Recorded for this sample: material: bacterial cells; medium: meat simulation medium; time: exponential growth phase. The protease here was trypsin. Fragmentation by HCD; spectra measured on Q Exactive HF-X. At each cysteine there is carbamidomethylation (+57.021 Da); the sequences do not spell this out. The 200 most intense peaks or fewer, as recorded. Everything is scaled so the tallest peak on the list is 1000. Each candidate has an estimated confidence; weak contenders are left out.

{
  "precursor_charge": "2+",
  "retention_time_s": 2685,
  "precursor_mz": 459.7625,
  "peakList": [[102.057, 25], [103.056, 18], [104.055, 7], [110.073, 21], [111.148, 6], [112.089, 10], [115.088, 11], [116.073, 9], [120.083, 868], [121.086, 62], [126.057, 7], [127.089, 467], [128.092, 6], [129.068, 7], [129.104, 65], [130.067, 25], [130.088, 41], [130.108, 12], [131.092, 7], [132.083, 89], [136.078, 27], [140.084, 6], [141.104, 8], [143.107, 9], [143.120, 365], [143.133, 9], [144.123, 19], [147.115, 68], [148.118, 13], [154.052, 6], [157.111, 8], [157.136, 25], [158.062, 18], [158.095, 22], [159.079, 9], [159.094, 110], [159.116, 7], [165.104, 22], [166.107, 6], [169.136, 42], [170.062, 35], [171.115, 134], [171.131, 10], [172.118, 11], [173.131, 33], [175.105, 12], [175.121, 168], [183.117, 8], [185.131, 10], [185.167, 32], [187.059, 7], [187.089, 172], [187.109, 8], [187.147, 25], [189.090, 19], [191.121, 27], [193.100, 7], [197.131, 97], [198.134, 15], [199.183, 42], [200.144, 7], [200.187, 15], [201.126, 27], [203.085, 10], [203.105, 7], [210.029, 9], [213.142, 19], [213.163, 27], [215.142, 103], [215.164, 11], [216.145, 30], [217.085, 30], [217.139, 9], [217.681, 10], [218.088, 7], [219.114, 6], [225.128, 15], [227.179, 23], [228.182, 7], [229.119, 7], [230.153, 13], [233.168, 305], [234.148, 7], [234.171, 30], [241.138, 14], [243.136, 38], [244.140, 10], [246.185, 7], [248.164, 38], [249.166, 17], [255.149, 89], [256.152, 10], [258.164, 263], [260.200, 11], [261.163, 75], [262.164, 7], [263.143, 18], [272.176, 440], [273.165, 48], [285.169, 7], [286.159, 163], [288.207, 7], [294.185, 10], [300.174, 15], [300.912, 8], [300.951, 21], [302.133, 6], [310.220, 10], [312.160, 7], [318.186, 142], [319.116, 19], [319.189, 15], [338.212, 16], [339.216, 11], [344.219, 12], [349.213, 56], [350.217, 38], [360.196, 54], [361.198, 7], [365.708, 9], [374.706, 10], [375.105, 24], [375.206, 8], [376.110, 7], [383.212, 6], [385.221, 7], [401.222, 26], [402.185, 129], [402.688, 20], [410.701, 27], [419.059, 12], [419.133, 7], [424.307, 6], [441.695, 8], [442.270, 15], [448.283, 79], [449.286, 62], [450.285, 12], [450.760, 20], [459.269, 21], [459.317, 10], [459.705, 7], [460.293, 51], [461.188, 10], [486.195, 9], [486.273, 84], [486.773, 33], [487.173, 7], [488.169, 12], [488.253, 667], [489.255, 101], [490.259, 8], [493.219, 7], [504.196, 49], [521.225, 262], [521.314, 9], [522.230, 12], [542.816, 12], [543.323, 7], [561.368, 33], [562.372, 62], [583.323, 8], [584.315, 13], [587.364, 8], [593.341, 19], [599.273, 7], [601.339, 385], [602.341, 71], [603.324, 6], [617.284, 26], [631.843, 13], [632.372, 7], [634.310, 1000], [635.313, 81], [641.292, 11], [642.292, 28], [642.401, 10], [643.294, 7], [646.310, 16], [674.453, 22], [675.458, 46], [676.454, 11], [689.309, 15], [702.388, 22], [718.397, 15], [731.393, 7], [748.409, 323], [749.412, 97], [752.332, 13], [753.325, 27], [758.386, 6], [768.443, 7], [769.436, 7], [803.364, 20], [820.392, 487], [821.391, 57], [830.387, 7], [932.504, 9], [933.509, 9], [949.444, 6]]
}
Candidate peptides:
1) GLFISEPR (prob. 99%)
Error: +14.6 ppm
Intensity explained: 38%
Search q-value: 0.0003
From protein: Peptidase U32 (yrrN, A0A1D2L7X8)
Protein positions: 193-200
Species: Brochothrix thermosphacta
Measured neutral mass: 917.510 Da
Residues whose order the peaks leave open: G1-L2
Explained peaks: 102.057 (imm E); 112.089 (imm R-NH3); 120.083 (imm F); 121.086 (imm F M+1); 143.120 (a(2)); 144.123 (a(2) M+1); 157.111 (y(1)-H2O); 158.095 (y(1)-NH3); 171.115 (b(2)); 172.118 (b(2) M+1); 175.121 (y(1)); 255.149 (y(2)-NH3); 256.152 (y(2)-NH3 M+1); 272.176 (y(2)); 300.174 (b(3)-H2O); 318.186 (b(3)); 319.189 (b(3) M+1); 374.706 (y(6)++); 375.206 (y(6)++ M+1); 383.212 (y(3)-H2O); 401.222 (y(3)); 450.760 (parent-H2O++); 488.253 (y(4)); 489.255 (y(4) M+1); 490.259 (y(4) M+2); 583.323 (y(5)-H2O); 584.315 (y(5)-NH3); 601.339 (y(5)); 602.341 (y(5) M+1); 748.409 (y(6)); 749.412 (y(6) M+1)
Likely interfering peptide: ELLIVTTK [z=2] - 147.115 (y(1)); 243.136 (b(2)); 248.164 (y(2)); 349.213 (y(3)); 448.283 (y(4)); 561.368 (y(5)); 674.453 (y(6))